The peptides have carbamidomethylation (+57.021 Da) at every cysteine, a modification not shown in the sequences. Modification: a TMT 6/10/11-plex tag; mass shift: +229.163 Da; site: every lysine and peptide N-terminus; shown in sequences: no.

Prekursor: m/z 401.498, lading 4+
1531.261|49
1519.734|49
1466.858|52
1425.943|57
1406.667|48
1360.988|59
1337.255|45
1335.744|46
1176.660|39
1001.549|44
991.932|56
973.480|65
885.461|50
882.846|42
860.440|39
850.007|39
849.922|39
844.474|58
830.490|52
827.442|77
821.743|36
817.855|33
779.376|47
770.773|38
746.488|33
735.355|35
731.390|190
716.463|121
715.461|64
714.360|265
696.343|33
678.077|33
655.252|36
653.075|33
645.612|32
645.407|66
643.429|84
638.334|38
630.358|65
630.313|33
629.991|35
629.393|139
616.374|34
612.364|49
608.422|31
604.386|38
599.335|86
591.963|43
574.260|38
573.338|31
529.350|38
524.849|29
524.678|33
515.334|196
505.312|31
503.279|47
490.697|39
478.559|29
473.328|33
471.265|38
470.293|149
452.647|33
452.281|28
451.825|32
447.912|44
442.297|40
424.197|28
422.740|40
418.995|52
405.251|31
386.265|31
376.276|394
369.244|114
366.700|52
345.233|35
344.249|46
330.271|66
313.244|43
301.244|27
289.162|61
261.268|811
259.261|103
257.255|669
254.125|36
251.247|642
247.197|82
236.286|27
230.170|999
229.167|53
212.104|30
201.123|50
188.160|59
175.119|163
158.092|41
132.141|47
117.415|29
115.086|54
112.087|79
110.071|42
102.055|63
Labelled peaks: 376.276 [y_1], 731.390 [b_4], 844.474 [b_5], 422.740 [b_5(2+)], 629.393 [y_3-NH3], 470.293 [b_2-NH3], 599.335 [b_3-NH3], 714.360 [b_4-NH3], 827.442 [b_5-NH3], 102.055 [Imm-E], 112.087 [Imm-R-NH3], 230.170 [whole tag]
Best hit: RTEDLLNRK (high, 99%)
Mods: only the fixed ones
Formula: C63[13C]8H125N19[15N]2O20
Explained intensity: 29%
Bonds covered: 3 of 8
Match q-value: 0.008
Neutral mass: 1601.963 Da
Residues the ladder does not order: R1-D4, L6-R8

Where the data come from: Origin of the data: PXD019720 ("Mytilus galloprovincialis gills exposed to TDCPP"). The origin of the sample is Mytilus galloprovincialis. Conditions of this sample: run type: fraction series; material: gills; mixed conditions: control, solvent control (acetone) and TDCPP 10 µg/L at 7 and 28 days; extract: high pH reversed-phase peptide fraction; fraction: fraction 6. For digestion, trypsin was used. The instrument in this experiment was LTQ Orbitrap Elite.